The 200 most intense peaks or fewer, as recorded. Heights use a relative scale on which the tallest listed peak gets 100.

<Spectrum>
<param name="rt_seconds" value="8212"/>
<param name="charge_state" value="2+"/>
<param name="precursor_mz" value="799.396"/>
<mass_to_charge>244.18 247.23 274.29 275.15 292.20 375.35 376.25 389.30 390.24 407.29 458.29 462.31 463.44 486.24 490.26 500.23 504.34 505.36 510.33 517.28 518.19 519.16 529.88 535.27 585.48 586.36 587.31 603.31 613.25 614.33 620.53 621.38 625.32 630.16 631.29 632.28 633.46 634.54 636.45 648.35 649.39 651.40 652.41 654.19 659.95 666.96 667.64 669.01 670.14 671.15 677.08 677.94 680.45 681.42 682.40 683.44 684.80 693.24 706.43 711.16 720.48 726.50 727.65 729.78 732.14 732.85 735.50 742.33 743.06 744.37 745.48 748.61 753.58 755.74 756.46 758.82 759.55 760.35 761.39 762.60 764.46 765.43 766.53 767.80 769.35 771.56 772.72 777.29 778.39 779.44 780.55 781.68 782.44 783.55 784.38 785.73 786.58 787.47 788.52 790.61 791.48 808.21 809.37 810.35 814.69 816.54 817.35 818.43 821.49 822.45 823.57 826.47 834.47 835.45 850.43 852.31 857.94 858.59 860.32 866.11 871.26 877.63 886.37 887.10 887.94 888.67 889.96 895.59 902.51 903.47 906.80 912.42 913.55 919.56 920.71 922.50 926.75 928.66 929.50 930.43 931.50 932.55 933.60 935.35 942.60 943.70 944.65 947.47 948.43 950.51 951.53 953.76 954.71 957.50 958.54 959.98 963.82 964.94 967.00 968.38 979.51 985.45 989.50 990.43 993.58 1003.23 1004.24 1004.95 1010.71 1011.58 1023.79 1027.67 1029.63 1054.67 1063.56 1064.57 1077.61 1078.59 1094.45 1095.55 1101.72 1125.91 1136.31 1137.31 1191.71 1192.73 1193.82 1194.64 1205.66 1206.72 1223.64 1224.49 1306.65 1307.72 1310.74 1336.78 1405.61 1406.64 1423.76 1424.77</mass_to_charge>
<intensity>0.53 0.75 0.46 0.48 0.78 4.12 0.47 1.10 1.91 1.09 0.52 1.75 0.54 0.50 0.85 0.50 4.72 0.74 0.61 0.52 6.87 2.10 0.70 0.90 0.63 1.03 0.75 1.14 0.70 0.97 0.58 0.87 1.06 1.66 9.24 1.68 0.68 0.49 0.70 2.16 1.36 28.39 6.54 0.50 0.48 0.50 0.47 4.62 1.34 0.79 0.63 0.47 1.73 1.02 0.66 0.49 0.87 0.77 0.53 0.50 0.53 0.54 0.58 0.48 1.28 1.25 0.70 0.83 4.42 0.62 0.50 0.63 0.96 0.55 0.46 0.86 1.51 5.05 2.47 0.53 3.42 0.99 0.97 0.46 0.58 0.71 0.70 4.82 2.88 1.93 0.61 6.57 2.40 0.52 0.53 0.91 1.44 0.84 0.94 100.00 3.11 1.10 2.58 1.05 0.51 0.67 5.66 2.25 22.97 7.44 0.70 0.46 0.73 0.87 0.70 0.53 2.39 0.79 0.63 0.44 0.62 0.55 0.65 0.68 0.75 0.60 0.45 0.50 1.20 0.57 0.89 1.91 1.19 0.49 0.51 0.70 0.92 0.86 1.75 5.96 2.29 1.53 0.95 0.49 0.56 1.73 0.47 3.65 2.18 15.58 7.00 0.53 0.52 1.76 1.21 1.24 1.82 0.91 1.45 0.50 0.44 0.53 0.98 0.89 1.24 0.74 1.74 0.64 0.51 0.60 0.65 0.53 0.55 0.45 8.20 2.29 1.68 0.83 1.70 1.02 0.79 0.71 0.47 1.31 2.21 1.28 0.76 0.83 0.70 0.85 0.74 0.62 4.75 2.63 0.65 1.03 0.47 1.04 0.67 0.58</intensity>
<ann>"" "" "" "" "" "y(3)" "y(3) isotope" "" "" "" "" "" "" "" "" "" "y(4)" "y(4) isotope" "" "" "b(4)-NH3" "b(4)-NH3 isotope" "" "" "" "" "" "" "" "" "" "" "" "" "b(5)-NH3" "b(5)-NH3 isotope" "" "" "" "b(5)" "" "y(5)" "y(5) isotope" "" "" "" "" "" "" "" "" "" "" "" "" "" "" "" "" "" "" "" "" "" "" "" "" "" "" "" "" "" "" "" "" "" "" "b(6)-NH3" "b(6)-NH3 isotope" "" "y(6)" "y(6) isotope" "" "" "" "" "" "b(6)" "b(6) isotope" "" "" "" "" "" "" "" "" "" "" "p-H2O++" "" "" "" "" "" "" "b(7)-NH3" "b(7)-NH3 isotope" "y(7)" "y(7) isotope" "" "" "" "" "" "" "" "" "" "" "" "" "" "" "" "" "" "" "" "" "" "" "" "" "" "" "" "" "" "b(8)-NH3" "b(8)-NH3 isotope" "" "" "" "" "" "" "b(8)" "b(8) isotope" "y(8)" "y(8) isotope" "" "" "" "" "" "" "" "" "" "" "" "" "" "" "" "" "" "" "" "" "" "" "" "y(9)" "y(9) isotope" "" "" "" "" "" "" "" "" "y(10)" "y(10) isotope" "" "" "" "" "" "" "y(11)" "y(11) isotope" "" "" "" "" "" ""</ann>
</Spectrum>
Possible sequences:
  QYDQLEGIFESIR	0.99
Explained intensity: 64% | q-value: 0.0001 | Neutral mass: 1596.777 Da | Residues whose order the peaks leave open: Q1-Y2, S11-R13

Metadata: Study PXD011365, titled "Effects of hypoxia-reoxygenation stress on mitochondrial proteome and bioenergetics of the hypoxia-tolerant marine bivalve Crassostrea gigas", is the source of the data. Sample organism: Magallana gigas. The enzyme used for digestion was trypsin. Ion dissociation was performed by CID. Low-resolution MS/MS; allow 0.5 m/z on fragment masses.